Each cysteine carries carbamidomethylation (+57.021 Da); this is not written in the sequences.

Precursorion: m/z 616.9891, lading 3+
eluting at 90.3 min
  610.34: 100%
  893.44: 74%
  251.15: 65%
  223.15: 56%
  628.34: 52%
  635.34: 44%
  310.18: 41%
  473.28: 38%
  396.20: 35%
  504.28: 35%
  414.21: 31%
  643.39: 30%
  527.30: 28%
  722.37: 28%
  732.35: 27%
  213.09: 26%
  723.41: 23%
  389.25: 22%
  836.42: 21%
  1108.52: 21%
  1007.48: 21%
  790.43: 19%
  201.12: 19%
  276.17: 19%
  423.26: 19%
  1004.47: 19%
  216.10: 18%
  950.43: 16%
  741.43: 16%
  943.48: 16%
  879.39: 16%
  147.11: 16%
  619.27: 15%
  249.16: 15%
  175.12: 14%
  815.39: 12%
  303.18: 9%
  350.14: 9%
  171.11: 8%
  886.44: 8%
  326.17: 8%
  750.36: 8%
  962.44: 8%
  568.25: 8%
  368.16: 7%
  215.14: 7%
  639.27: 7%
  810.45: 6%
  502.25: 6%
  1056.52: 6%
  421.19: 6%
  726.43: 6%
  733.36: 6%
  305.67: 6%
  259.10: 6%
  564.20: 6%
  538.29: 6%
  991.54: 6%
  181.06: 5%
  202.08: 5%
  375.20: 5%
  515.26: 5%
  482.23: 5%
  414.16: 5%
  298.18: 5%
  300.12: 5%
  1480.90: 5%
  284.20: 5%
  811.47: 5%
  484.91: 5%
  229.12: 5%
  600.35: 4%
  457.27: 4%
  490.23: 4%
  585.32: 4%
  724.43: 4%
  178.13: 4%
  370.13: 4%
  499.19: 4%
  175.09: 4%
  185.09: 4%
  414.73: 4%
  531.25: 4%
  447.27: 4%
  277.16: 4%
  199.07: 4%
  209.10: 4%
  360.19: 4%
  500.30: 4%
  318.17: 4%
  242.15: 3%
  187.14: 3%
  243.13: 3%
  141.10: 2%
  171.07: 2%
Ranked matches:
1) HIYLTISQGNSPDIYK, near certain
Modifications: none
Theoretical neutral mass: 1847.9418 Da
Protein match: Tol-Pal system protein TolB (tolB, Q6MRB2)
Position in protein: 279-294
Species: Bdellovibrio bacteriovorus
Stretches of unproven order: H1-I2
Peak labels: y1+ 147.11; SP internal 185.09; LT-CO internal 187.14; IS internal 201.12; NS internal 202.08; PD internal 213.09; LT internal 215.14; SQ internal 216.10; a2+ 223.15; DI internal 229.12; IY-CO internal 249.16; b2+ 251.15; GNS internal 259.10; IY internal 277.16; SPD internal 300.12; b5-H2O++ 305.67; y2+ 310.18; y5++ 318.17; PDI internal 326.17; b3-H2O+ 396.20; NSPD internal 414.16; b3+ 414.21; b7++ 414.73; y3+ 423.26; y9-H2O++ 502.25; b4+ 527.30; y4+ 538.29; a5+ 600.35; b5-H2O+ 610.34; b5+ 628.34; y5+ 635.34; y6+ 722.37; b6-H2O+ 723.41; b6+ 741.43; b7-H2O+ 810.45; y7+ 836.42; y8+ 893.44; y9-NH3+ 1004.47; y10+ 1108.52
Probably co-isolated: IGLAM(ox)IEDAER (2+), giving b2+ 171.11; y1+ 175.12; b3+ 284.20; y3+ 375.20; y4+ 490.23; y5+ 619.27; y6+ 732.35; y7+ 879.39

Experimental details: Conditions of this sample: organism: Bdellovibrio bacteriovorus; material: cells; extract: whole cell extract; method: Q Exactive, HCD, 120 min gradient. The proteins underwent trypsin digestion. Fragment ions were generated by HCD.